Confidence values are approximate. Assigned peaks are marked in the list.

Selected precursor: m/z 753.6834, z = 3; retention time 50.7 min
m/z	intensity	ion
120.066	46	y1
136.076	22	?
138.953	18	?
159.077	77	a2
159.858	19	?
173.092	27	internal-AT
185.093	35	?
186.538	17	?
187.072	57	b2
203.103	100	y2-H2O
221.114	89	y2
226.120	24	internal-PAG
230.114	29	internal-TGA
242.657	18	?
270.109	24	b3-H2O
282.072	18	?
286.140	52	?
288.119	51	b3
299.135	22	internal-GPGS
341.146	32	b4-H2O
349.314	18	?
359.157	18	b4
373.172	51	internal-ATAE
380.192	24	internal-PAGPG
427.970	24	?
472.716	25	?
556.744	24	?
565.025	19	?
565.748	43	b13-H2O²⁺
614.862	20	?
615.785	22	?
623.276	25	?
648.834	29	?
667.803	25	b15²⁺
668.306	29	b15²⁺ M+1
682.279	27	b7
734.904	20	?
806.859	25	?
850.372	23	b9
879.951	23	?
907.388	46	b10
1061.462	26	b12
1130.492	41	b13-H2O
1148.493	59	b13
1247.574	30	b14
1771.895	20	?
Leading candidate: DATAEGHPAGPGSVSSSTGAISTTT (prob. 99%)
Modifications: none
Molecular formula: C91H147N27O40
Theoretical neutral mass: 2258.0299 Da
Error: -0.7 ppm
Explained intensity: 67%
Cleavages seen: 12 of 24
Neutral mass: 2258.028 Da
Order not fixed by the main ion series: D1-A2, E5-H7, P8-A9, P11-G12, S16-T23

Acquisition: The enzyme used for digestion was Asp-N. Data were collected with HCD fragmentation on Orbitrap Exploris 480.